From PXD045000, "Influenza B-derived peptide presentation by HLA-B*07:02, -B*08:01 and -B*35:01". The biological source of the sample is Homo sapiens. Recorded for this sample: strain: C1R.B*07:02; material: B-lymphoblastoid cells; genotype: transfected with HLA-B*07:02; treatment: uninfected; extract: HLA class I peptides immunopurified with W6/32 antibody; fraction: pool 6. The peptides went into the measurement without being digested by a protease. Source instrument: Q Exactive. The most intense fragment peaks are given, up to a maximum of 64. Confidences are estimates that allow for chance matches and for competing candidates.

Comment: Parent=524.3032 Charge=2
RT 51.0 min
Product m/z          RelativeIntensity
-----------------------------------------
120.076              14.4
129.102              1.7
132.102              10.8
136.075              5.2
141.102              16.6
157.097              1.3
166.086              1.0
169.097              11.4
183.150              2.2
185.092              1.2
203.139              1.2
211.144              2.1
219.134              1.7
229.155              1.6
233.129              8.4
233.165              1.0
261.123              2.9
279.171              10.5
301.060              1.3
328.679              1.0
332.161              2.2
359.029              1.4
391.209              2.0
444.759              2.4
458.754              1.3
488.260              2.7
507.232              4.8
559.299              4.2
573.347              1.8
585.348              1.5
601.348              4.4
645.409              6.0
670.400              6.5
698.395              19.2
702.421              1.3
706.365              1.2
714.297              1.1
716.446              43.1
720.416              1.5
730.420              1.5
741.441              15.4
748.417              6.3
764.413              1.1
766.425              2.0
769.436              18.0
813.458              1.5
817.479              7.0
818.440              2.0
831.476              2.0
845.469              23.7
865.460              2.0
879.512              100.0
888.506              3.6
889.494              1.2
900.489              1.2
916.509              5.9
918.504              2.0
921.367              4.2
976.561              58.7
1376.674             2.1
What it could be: {"APYARPIFL": "99%"}
Modified residues: none; Chemical formula: C52H78N12O11; Explained intensity: 76%; Cleavages seen: 8 of 8; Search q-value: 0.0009; Protein match: Long-chain fatty acid transport protein 1 (SLC27A1, Q6PCB7); Neutral mass: 1046.592 Da
Identified fragments: 879.512 -> y(7); 976.561 -> y(8); 716.446 -> y(6); 698.395 -> int PYARPI; 769.436 -> b(7); 141.102 -> a(2); 741.441 -> a(7); 169.097 -> b(2); 132.102 -> y(1); 279.171 -> y(2); 233.129 -> int PY-28; 645.409 -> y(5); 916.509 -> b(8); 136.075 -> Imm-Y; 559.299 -> b(5); 888.506 -> a(8); 261.123 -> int PY; 488.260 -> int PYAR; 332.161 -> b(3); 183.150 -> int PI-28; 211.144 -> int PI; 391.209 -> int YAR; 458.754 -> b(8)^2; 328.679 -> b(6)^2